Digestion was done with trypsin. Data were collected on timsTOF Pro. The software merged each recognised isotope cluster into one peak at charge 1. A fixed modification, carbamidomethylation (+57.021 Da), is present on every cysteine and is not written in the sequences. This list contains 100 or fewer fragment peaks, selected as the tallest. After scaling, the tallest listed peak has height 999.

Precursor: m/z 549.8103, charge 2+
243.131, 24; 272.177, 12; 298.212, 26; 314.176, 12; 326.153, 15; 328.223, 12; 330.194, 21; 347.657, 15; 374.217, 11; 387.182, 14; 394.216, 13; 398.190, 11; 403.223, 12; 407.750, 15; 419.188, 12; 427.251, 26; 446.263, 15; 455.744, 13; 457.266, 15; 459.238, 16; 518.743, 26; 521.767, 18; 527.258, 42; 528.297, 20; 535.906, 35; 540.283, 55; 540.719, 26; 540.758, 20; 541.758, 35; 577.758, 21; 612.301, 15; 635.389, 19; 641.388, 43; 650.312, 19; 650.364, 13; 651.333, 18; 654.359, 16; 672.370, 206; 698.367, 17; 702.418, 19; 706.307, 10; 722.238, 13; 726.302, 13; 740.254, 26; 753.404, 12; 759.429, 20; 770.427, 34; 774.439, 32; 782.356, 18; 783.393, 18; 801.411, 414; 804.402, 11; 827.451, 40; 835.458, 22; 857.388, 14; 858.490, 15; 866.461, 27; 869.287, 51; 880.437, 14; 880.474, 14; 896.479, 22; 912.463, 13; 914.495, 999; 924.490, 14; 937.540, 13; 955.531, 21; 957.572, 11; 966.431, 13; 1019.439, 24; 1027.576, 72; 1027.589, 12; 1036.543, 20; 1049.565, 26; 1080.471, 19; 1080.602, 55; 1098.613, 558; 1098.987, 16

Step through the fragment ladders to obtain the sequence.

For precursor m/z 549.8103 and charge 2+: neutral mass 1097.606 Da.

The y-ion series, read from the C-terminus, with a start of 19.018 (water plus a proton):
y ion 672.370: +653.352 = a gap, left open
y ion 801.411: +129.041 = E
y ion 914.495: +113.084 = L/I
y ion 1027.576: +113.081 = L/I
From the final y ion to the whole peptide (MH+): 71.04 = A

b-ion ladder, read starting at the N-terminus, from a single proton (1.007):
b ion 298.212: +297.205 = a gap, left open
b ion 427.251: +129.039 = E
b ion 641.388: +214.137 = a gap, perhaps L/I + T
b ion 770.427: +129.039 = E
b ion 827.451: +57.024 = G
Delta (MH+ - H2O - last b): 253.15 = a gap, perhaps P + R

Combined: ALLE<gap 214.137>EG<gap 253.15>. These steps give only the mass of each gap. I and L are not distinguished.

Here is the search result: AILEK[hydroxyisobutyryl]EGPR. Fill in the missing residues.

214.137: K[hydroxyisobutyryl], 214.132 by calculation
253.15: PR, 253.154 by calculation
Peptide mass: 1097.608 Da (calculated).

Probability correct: 0.90
Marked peaks:
- 243.131: LE internal
- 298.212: b3+
- 427.251: b4+
- 457.266: LEK[hydroxyisobutyryl] internal
- 641.388: b5+
- 654.359: y5-H2O+
- 672.370: y5+
- 753.404: b6-NH3+
- 770.427: b6+
- 783.393: y6-H2O+
- 801.411: y6+
- 827.451: b7+
- 896.479: y7-H2O+
- 914.495: y7+
- 1027.576: y8+
- 1098.613: p+